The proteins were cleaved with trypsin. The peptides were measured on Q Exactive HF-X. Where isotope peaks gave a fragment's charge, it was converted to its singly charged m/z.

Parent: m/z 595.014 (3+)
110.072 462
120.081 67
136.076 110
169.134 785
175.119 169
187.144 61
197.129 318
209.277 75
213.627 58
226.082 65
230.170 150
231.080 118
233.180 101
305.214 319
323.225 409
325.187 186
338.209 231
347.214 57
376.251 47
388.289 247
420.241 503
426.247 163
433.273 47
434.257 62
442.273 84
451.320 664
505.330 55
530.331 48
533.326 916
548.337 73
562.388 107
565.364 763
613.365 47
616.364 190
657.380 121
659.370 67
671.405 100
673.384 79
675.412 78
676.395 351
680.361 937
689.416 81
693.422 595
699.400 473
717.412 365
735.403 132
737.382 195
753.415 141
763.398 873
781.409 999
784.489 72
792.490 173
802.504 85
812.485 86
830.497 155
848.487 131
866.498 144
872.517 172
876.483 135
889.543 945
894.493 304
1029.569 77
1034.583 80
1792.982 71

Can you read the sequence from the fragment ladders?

The uncharged mass of the precursor at m/z 595.014 (3+) is 1782.020 Da.

We read the y series from the C-terminus, starting from water plus a proton (19.018):
y1 451.320: +432.302 = K(+304.21)
y2 565.364: +114.044 = N
y3 693.422: +128.058 = Q
y4 792.490: +99.068 = V
y5 889.543: +97.053 = P
The last y ion falls 893.48 short of MH+, which corresponds to residues not identified by this step

Stepping through the b ions from the N-terminus, beginning from a proton (1.007):
b1 420.241: +419.234 = D with the terminal +304.21
b2 533.326: +113.085 = L/I
b3 680.361: +147.035 = M(+15.99)
b4 781.409: +101.048 = T
b5 894.493: +113.084 = L/I

Record: peptide [+304.2071]-DLM[+15.9949]TLPVQNK[+304.2071], matched; mass 1782.021 Da, calculated. Note that the steps do not separate L from I.

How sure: 99%
Ions assigned:
* 451.32 = y1
* 565.36 = y2
* 693.42 = y3
* 347.21 = y3(2+)
* 792.49 = y4
* 889.54 = y5
* 420.24 = b1
* 533.33 = b2
* 680.36 = b3
* 781.41 = b4
* 894.49 = b5
* 548.34 = y2-NH3
* 675.41 = y3-H2O
* 676.40 = y3-NH3
* 872.52 = y5-NH3
* 616.36 = b3-CH4SO
* 717.41 = b4-CH4SO
* 763.40 = b4-H2O
* 830.50 = b5-CH4SO
* 876.48 = b5-H2O
* 505.33 = a2
* 753.42 = a4
* 866.50 = a5
* 169.13 = int. PV-CO
* 197.13 = int. PV
* 325.19 = int. PVQ
* 305.21 = cleaved tag